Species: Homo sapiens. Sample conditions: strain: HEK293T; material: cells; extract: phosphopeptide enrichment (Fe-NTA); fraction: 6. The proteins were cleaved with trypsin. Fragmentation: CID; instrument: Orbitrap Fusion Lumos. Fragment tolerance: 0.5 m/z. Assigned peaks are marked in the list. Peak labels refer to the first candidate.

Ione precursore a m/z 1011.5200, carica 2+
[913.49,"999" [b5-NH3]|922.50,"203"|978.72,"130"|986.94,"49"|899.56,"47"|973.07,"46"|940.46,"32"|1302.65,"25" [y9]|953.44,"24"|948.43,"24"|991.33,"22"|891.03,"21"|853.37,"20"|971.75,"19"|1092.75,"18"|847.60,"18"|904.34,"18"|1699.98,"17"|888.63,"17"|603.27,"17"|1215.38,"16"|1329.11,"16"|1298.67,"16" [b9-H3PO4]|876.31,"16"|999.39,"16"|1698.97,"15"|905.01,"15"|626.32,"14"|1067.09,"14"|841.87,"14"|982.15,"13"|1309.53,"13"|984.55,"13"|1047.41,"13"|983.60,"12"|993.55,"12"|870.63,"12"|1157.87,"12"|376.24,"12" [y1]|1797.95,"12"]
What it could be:
1. [TMT6plex]-S[Phospho]RS[Phospho]PLGFYVHLK[TMT6plex] (0.99)
Modified residues: a TMT 6/10/11-plex tag on the N-terminus, phosphorylation on S1, phosphorylation on S3 and a TMT 6/10/11-plex tag on K12; Elemental formula: C82[13C]8H144N20[15N]2O26P2; Calculated monoisotopic mass: 2021.0306 Da; Mass error: -2.6 ppm; Matched intensity: 52%; Bond coverage: 2 of 11; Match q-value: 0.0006; Protein: RNA-binding protein 12B (RBM12B, Q8IXT5); Neutral mass: 2021.025 Da